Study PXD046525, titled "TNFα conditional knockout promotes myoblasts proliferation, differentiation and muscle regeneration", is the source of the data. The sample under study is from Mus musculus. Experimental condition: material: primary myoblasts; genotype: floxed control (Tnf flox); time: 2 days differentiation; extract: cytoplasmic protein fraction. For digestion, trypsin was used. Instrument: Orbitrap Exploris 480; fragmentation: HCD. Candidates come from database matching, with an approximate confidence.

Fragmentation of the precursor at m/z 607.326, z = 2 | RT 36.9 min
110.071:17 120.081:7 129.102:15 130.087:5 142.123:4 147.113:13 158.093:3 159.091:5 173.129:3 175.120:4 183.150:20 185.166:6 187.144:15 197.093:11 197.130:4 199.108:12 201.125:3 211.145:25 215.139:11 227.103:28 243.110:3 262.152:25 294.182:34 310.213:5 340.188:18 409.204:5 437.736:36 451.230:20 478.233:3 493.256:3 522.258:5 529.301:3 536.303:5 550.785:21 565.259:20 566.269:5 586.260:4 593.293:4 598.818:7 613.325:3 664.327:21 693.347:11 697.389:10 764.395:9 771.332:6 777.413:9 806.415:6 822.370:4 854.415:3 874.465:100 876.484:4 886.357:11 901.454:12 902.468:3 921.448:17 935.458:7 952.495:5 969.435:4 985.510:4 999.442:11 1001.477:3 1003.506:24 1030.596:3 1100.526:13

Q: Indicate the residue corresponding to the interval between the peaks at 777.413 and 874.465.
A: The spacing of 97.052 matches proline (P), whose residue mass is 97.053.

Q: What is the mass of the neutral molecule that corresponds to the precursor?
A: 1212.637 Da, the result of (m/z minus 1.00728) times 2.

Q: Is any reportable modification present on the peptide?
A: None to report.

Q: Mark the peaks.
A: {"175.12": "y1 +R", "262.15": "y2 +S", "565.26": "y5 +STD", "664.33": "y6 +V", "777.41": "y7 +I", "874.47": "y8 +P", "437.74": "y8++", "1003.51": "y9 +E", "550.79": "y10++ +P", "211.15": "b2 +LP", "340.19": "b3 +E", "952.50": "b9", "158.09": "y1-NH3", "493.26": "y9-H2O++", "183.15": "a2", "598.82": "precursor-NH3++", "199.11": "PE-CO internal", "227.10": "PE internal", "310.21": "PIV internal", "613.33": "PIVSTD internal"}

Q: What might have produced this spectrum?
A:
#1 LPEPIVSTDSR (prob. 0.99)

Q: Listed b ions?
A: b2, b3 and b9.

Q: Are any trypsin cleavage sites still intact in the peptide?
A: Missed sites: 0.